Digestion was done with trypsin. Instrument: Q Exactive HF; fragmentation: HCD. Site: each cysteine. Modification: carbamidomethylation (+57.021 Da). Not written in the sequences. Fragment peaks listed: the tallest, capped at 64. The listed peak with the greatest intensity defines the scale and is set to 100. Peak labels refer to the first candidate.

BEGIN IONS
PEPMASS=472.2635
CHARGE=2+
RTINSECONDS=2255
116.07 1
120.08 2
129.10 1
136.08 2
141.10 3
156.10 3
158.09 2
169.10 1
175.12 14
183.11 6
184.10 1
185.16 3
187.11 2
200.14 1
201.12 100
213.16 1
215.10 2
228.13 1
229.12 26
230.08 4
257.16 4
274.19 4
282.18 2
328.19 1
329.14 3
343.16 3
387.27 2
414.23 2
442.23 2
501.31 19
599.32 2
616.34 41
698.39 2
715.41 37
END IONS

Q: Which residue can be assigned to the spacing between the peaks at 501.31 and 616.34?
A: The difference is 115.03, which corresponds to aspartate (D), residue mass 115.03.

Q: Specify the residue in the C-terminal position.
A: R = arginine.

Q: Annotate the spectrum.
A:
  175.12 y1 +R
  274.19 y2 +V
  387.27 y3 +I
  501.31 y4 +N
  616.34 y5 +D
  715.41 y6 +V
  229.12 b2 +DL
  328.19 b3 +V
  158.09 y1-NH3
  257.16 y2-NH3
  599.32 y5-NH3
  698.39 y6-NH3
  201.12 a2
  185.16 internal LV-CO
  187.11 internal VD-CO
  200.14 internal NI-CO
  213.16 internal LV
  215.10 internal VD
  228.13 internal NI
  230.08 internal DN
  329.14 internal VDN
  343.16 internal DNI
  442.23 internal LVDN

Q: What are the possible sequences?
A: DLVDNIVR
Assignment confidence: 0.99

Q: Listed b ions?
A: b2 and b3.